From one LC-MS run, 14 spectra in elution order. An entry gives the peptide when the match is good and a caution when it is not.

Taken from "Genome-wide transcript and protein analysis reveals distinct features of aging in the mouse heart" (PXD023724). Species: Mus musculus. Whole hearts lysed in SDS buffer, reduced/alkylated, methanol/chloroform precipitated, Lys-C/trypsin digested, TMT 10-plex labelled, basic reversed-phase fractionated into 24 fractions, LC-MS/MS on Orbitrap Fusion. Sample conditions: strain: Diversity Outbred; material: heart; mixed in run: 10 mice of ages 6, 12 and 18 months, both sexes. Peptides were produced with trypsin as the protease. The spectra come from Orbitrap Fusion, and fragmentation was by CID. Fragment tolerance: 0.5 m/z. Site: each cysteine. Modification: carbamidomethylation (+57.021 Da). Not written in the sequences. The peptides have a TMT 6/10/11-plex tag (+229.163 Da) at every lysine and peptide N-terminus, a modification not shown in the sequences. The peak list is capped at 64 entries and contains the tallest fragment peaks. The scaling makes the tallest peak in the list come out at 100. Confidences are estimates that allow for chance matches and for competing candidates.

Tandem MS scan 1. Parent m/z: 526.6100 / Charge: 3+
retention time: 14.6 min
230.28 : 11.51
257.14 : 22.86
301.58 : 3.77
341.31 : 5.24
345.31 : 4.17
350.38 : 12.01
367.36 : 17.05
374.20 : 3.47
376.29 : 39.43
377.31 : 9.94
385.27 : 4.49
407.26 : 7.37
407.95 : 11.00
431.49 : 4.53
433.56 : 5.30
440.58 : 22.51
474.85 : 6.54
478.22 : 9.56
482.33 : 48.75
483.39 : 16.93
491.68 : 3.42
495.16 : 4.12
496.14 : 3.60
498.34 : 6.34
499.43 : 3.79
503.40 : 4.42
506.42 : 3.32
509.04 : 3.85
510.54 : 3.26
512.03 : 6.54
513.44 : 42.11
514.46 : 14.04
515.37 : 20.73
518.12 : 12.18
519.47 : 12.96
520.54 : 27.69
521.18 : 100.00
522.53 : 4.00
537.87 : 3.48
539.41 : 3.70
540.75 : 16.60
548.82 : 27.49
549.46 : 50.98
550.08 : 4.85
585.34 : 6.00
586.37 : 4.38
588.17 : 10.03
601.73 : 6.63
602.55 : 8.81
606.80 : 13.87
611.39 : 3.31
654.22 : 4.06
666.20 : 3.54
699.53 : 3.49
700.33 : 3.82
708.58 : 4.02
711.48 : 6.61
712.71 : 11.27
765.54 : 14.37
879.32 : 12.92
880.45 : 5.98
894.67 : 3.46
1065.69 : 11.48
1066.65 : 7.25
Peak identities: y1 (376.29); y2 (513.44); y3 (699.53); y3²⁺ (350.38); y4²⁺ (407.26); y6²⁺ (520.54); y7²⁺ (548.82); y8²⁺ (606.80); b1 (367.36); b2 (482.33); b3 (539.41); b5 (765.54); b6 (879.32); b6²⁺ (440.58); b7 (1065.69); y1+i (377.31); b2+i (483.39); y2+i (514.46); b6+i (880.45); b7+i (1066.65)
ID: HN[Deamidated]GPENWHK (confident, 98%)
Explained intensity: 45%; Observed mass: 1576.808 Da

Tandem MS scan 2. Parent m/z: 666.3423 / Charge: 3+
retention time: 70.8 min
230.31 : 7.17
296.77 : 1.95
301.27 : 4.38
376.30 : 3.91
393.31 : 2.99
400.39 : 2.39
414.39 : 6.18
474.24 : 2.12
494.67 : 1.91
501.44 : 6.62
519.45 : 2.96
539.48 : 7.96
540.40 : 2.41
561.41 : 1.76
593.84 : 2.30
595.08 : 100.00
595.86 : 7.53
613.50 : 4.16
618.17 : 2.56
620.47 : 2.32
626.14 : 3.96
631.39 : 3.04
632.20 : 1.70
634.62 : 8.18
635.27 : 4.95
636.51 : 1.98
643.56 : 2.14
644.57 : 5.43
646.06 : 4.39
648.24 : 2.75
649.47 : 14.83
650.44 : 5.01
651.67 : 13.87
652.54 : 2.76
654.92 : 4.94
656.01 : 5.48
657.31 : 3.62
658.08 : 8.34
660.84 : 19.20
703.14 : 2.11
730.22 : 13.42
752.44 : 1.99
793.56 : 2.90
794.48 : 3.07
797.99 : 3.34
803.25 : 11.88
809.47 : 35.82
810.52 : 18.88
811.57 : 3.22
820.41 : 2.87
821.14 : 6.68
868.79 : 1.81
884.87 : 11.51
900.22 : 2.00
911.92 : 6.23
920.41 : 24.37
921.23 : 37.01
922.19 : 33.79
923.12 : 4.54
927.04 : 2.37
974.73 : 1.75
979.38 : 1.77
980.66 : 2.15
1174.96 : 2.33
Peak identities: y1 (376.30); y2 (539.48); y6²⁺ (474.24); y8²⁺ (595.08); y10²⁺ (703.14); y12²⁺ (803.25); b1 (393.31); b5 (809.47); b11²⁺ (730.22); y2+i (540.40); b5+i (810.52)
ID: YTVTDLQAGEEYK plus a sodium ion in place of a proton (+21.982 Da), site not determined (probable, 90%)
Protein's organism: Mus musculus; Observed mass: 1996.005 Da

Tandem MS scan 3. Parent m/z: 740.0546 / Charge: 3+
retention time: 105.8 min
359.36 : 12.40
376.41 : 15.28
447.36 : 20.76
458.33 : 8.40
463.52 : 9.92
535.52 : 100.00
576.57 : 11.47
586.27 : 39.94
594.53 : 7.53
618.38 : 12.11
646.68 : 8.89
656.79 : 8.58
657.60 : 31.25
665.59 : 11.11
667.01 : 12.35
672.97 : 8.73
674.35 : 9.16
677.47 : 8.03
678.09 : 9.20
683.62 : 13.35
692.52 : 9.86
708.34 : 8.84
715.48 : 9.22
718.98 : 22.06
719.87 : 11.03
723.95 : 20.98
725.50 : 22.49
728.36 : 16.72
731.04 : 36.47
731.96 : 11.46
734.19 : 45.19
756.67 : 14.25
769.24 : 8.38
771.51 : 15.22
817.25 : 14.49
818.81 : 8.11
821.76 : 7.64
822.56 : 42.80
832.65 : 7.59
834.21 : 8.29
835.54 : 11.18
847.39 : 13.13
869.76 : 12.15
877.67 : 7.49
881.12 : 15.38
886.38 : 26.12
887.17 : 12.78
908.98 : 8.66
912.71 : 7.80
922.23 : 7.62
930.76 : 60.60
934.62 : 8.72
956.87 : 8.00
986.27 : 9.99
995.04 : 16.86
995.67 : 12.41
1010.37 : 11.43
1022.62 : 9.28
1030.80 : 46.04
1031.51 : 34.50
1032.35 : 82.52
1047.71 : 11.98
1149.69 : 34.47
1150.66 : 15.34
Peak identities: none
ID: unassigned
Observed mass: 2217.142 Da

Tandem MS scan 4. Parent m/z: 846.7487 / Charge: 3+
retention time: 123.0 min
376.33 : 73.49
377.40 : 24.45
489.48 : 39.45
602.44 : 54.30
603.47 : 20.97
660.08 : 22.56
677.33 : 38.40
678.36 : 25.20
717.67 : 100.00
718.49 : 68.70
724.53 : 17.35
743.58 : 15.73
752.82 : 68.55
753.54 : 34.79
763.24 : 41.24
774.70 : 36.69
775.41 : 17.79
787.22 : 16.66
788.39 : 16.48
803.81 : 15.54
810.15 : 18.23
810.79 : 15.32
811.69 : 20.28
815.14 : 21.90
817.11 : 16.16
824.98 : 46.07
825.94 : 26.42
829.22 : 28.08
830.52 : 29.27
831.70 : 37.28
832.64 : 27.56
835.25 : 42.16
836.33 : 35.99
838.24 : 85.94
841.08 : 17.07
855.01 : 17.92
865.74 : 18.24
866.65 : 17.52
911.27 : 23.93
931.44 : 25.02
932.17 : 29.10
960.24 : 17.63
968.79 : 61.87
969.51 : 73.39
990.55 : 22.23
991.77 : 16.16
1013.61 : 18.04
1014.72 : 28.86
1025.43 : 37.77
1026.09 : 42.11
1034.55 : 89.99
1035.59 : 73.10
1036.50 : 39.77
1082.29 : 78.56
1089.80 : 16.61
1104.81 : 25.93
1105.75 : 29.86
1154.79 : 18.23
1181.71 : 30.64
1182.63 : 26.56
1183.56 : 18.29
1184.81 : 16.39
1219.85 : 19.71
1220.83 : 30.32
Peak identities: y1 (376.33); y2 (489.48); y3 (602.44); y5 (830.52); y6 (990.55); y7 (1105.75); y8 (1220.83); y10²⁺ (752.82); y11²⁺ (810.79); y13²⁺ (931.44); y16²⁺ (1089.80); b4 (677.33); b7 (1034.55); b8 (1181.71); b12²⁺ (855.01); b14²⁺ (968.79); b15²⁺ (1025.43); b16²⁺ (1082.29); b9²⁺ or y14³⁺ (660.08); y4 or b10²⁺ (717.67); parent-H2O³⁺ (841.08); y1+i (377.40); y3+i (603.47); b7+i (1035.59); b8+i (1182.63)
ID: MNSDLEDFHDN[Deamidated]CIDLLK (likely, 80%)
Observed mass: 2537.224 Da

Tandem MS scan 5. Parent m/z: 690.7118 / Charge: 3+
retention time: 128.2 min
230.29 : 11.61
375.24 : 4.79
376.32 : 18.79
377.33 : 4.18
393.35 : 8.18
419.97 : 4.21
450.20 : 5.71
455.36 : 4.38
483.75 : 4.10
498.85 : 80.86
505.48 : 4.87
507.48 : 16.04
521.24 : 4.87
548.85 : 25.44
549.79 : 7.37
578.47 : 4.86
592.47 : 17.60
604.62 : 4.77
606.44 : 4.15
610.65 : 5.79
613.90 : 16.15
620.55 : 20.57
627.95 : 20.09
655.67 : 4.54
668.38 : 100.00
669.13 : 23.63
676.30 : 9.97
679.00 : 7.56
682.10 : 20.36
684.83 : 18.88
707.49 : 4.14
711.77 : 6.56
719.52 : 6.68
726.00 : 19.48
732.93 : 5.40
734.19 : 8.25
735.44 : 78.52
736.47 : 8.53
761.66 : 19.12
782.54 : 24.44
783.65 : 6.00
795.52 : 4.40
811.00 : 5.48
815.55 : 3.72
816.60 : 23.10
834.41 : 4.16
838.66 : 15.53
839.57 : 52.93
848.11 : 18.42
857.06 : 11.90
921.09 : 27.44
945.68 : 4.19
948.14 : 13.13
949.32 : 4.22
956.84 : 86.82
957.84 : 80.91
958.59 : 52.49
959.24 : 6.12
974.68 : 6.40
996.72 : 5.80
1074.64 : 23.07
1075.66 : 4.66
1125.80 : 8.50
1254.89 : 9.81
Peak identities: none
ID: not identified
Observed mass: 2069.114 Da

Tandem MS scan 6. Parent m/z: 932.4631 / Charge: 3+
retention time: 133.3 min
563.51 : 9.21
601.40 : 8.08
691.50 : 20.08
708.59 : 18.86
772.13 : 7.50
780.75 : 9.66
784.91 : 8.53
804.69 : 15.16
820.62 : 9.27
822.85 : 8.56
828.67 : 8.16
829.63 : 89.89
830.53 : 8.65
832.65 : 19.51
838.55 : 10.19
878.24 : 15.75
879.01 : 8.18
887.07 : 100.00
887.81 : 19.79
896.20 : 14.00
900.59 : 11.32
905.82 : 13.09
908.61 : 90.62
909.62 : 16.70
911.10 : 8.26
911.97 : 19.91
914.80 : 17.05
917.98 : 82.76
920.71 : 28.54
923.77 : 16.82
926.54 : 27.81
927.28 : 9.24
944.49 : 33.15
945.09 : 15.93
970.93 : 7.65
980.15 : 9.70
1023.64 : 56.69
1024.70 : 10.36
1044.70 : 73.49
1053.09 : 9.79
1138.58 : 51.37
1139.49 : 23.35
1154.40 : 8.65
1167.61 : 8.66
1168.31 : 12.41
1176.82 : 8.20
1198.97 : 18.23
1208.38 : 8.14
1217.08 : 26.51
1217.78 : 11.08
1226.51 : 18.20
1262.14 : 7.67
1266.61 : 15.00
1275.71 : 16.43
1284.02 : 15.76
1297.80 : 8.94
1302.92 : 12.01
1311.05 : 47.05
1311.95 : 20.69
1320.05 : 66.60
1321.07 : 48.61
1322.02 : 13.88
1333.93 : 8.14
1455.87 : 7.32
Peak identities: y6 (708.59); y8 (908.61); y9 (1023.64); y10 (1138.58); y15²⁺ (832.65); y19²⁺ (1053.09); y21²⁺ (1198.97); b3 (563.51); b4 (691.50); b5 (804.69); b13²⁺ (829.63); b14²⁺ (887.07); b15²⁺ (944.49); b16²⁺ (980.15); b17²⁺ (1044.70); b19²⁺ (1176.82); b20²⁺ (1226.51); b22²⁺ (1311.05); b14-H2O²⁺ (878.24); b16-H2O²⁺ (970.93); b19-H2O²⁺ (1167.61); b13-H2O²⁺ or y7-NH3 (820.62); y11 or b21²⁺ (1275.71); parent-H2O³⁺ (926.54); y8+i (909.62); y9+i (1024.70); y10+i (1139.49)
ID: GLYQLTINSVTTDDDAEYTVVAR plus a sodium ion in place of a proton (+21.982 Da), site not determined (probable, 90%)
Protein's organism: Mus musculus; Observed mass: 2794.367 Da

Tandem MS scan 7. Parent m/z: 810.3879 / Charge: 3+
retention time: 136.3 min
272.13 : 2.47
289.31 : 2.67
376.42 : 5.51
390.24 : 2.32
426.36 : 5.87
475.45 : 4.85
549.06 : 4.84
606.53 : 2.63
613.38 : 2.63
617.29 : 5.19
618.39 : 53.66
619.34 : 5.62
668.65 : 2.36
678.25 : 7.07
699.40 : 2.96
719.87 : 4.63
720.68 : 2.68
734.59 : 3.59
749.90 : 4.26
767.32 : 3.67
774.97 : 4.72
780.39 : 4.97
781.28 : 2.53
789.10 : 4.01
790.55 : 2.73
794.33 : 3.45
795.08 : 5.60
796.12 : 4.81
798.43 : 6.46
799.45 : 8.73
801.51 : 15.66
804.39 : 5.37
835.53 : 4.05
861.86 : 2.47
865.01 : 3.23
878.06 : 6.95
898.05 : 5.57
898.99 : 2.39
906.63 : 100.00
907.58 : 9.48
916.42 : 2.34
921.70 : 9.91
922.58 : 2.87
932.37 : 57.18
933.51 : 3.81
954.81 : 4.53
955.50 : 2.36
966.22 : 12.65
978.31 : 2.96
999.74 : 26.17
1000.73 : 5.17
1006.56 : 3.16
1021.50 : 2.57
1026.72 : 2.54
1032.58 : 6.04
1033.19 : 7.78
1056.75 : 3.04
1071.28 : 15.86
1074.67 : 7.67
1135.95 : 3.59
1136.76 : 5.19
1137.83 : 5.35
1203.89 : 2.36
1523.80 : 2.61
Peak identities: y2 (289.31); y9 (1074.67); y13²⁺ (801.51); y15²⁺ (906.63); b1 (390.24); b3 (618.39); b12²⁺ (865.01); b13²⁺ (921.70); b15²⁺ (1006.56); b16²⁺ (1071.28); y2-NH3 (272.13); b11-H2O²⁺ (799.45); b3+i (619.34)
ID: CIDPISCEEPYLLIGENR with a sodium ion in place of a proton (+21.982 Da) (unlocalised) (possible, 40%)
Observed mass: 2428.142 Da

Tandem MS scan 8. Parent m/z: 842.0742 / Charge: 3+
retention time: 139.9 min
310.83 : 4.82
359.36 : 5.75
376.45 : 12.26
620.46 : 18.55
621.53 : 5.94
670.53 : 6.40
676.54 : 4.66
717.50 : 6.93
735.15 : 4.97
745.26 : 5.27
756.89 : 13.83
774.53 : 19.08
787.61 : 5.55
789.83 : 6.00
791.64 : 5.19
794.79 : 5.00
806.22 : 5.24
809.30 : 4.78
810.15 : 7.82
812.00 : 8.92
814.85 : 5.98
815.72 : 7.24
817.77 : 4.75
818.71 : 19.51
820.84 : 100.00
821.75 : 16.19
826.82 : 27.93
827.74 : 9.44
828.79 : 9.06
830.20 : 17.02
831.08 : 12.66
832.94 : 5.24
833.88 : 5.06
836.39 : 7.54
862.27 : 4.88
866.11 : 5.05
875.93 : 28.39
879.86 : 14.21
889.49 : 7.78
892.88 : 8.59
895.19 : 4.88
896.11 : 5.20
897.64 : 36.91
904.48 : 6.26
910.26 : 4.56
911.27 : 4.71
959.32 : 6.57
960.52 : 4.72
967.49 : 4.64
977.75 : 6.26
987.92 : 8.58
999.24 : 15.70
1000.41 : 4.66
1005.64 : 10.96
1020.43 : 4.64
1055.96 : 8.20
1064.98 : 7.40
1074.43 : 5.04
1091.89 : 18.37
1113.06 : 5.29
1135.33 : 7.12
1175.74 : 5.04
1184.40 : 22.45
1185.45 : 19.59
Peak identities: y1 (376.45); y3 (620.46); y4 (717.50); y10²⁺ (670.53); y16²⁺ (1005.64); y17²⁺ (1055.96); y18²⁺ (1091.89); b15²⁺ (904.48); y5 or b6 (774.53); y13²⁺ or b14²⁺ (875.93); y3+i (621.53)
ID: LATGSDDNCAAFFEGPPFK, carrying a sodium ion in place of a proton (+21.982 Da) at an undetermined site (probable, 90%)
Protein's organism: Mus musculus; Observed mass: 2523.201 Da

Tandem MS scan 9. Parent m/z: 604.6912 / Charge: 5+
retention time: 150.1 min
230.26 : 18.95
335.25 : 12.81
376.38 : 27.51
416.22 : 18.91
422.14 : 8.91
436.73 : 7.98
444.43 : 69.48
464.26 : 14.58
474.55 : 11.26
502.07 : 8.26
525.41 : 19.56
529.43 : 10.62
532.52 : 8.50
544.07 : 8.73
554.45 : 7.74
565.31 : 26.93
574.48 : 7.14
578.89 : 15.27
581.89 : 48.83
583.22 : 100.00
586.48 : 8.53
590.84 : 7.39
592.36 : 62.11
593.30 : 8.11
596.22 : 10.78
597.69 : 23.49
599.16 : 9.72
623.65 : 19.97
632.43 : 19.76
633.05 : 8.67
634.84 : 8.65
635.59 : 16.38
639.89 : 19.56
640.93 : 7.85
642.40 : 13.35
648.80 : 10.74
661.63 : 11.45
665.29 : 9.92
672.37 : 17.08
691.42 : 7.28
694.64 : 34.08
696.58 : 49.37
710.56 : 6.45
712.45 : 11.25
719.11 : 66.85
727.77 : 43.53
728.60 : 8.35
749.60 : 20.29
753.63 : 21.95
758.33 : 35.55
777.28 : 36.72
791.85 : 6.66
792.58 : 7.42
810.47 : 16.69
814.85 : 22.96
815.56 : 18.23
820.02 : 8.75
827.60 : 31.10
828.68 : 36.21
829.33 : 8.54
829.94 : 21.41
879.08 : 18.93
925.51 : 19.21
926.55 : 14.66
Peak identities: y2 (335.25); y3 (464.26); y4 (592.36); y5 (691.42); y11²⁺ (694.64); y12²⁺ (758.33); y13²⁺ (814.85); y14²⁺ (879.08); b5²⁺ (525.41); b6²⁺ (581.89); b7²⁺ (632.43); b8²⁺ (696.58); y4+i (593.30)
ID: KMESDLTQLQTEVEEAVQECR and a calcium ion in place of two protons (+37.947 Da), position not fixed by the fragments (probable, 90%)
Protein's organism: Mus musculus; Observed mass: 3018.420 Da

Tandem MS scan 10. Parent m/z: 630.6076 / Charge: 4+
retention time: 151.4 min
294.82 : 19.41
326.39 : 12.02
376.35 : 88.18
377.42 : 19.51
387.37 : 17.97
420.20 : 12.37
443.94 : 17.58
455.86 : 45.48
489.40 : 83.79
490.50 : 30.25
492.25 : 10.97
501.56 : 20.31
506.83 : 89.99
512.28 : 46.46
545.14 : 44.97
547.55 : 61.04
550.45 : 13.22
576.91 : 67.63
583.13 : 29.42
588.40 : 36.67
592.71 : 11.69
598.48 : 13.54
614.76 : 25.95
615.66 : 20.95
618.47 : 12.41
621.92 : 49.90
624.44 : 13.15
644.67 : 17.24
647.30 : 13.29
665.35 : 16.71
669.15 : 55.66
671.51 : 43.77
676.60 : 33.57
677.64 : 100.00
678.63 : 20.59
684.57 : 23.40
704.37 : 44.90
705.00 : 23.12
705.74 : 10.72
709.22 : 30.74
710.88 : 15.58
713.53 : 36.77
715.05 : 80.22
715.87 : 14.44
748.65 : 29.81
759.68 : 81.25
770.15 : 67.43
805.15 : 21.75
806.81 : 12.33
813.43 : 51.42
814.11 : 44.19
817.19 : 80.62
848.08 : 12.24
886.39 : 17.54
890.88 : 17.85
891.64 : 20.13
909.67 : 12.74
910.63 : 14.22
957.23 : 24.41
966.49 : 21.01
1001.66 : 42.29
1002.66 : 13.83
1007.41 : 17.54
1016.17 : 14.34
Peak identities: y1 (376.35); y2 (489.40); y3 (588.40); y3²⁺ (294.82); y8²⁺ (547.55); y9²⁺ (583.13); y12²⁺ (748.65); y13²⁺ (805.15); b7 (910.63); b12²⁺ (713.53); b13²⁺ (770.15); b14²⁺ (813.43); b10-H2O²⁺ (618.47); b15-H2O²⁺ (848.08); b16-H2O²⁺ (891.64); b17-H2O²⁺ (957.23); y1+i (377.42); y2+i (490.50)
ID: ALPQEAAIETTAISSSMVIK with an M+1 precursor (probable, 90%)
Explained intensity: 31%; Protein's organism: Mus musculus; Observed mass: 2518.401 Da (M+1 peak)

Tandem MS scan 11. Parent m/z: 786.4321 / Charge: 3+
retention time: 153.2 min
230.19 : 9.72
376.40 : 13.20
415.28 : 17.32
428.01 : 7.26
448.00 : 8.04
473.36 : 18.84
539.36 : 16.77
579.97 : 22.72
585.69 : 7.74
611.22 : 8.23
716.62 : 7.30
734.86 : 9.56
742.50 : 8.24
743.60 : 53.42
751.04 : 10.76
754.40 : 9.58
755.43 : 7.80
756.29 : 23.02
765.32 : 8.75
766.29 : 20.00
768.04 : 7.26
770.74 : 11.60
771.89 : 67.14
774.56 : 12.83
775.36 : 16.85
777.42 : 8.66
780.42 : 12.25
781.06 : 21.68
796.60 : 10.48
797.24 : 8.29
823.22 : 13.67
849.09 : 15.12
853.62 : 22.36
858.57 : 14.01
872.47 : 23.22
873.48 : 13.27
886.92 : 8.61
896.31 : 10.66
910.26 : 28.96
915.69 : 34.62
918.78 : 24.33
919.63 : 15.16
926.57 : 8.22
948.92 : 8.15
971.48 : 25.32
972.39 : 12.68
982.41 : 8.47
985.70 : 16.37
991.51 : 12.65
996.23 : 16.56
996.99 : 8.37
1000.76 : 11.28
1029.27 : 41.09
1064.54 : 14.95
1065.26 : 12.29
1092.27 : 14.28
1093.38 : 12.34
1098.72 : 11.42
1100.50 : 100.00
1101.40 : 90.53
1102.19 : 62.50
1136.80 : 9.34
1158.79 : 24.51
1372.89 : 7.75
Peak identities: none
ID: unidentified
Observed mass: 2356.274 Da

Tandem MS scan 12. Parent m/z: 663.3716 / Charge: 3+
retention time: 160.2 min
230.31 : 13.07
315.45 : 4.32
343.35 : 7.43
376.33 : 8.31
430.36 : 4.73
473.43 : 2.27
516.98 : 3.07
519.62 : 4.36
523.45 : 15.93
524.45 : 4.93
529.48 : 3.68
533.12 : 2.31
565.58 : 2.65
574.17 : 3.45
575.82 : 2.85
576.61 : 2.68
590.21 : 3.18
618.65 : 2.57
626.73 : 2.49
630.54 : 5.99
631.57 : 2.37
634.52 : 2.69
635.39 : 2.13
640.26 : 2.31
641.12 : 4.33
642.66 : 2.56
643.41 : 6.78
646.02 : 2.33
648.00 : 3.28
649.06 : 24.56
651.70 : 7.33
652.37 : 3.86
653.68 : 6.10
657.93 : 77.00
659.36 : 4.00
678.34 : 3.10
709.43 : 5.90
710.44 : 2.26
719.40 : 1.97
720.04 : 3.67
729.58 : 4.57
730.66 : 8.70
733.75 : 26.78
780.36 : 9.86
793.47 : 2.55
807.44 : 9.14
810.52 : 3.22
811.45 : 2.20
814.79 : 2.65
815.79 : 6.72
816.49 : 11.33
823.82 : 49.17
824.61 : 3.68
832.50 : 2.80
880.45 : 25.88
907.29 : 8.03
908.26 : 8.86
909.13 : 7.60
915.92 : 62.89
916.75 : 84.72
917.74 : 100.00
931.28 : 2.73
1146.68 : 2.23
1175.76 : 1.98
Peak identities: none
ID: unknown
Observed mass: 1987.093 Da

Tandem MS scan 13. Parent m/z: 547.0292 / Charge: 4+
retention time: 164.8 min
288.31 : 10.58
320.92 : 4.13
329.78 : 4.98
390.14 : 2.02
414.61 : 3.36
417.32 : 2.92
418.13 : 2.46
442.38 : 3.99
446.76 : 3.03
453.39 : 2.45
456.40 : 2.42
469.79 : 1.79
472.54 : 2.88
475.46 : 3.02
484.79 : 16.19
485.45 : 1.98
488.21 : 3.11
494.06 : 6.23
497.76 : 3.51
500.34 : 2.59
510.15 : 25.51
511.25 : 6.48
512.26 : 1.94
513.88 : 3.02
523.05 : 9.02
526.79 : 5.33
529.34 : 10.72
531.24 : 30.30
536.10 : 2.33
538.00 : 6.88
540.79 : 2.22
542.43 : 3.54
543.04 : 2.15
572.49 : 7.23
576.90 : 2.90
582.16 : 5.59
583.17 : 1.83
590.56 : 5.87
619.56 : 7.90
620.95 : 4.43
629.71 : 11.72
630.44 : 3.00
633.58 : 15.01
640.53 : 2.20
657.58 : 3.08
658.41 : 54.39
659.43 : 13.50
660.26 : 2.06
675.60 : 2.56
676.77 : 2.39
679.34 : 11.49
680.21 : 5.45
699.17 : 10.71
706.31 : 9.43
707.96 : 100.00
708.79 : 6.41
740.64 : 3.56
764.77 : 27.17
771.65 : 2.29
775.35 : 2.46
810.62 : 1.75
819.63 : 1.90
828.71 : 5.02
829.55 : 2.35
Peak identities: y2 (288.31); y3 (417.32); y6 (706.31); y11²⁺ (629.71); y12²⁺ (679.34); y13²⁺ (707.96); y14²⁺ (764.77); b2 (442.38); b3 (529.34); b4 (658.41); y4-NH3 (531.24); y13-H2O²⁺ or y13-NH3²⁺ (699.17); b4+i (659.43)
ID: VLSELGVDAQSLSAMEIR, carrying a calcium ion in place of two protons (+37.947 Da) at an undetermined site (probable, 90%)
Protein's organism: Mus musculus; Observed mass: 2184.088 Da

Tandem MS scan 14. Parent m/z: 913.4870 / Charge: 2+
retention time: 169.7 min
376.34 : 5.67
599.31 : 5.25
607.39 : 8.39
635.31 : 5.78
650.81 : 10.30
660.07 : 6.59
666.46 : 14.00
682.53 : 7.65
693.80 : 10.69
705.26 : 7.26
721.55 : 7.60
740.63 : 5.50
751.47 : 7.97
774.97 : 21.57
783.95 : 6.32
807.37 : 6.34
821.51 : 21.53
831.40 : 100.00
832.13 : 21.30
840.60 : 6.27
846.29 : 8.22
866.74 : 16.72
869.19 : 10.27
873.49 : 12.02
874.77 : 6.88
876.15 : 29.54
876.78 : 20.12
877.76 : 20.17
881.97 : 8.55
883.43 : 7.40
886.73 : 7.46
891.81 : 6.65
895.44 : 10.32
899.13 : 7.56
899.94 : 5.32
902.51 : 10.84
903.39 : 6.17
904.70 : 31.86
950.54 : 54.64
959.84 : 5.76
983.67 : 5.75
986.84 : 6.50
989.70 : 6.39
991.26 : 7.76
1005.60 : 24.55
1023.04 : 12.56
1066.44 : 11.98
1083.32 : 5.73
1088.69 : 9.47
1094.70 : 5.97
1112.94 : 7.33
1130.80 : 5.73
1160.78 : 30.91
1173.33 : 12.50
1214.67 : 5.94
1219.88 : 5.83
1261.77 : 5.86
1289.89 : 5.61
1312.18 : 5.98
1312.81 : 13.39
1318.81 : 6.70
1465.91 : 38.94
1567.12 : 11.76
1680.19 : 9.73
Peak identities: y6 (666.46); y8 (876.78); y9 (1005.60); y11 (1219.88); b3 (607.39); b5 (821.51); b6 (950.54); b8 (1160.78); b9 (1261.77); b10 (1318.81); b11 (1465.91); b12 (1567.12); b13 (1680.19); parent-H2O²⁺ (904.70)
ID: TYLDVEPITGFTLQ (confident, 99%)
Explained intensity: 34%; Protein's organism: Mus musculus; Observed mass: 1824.959 Da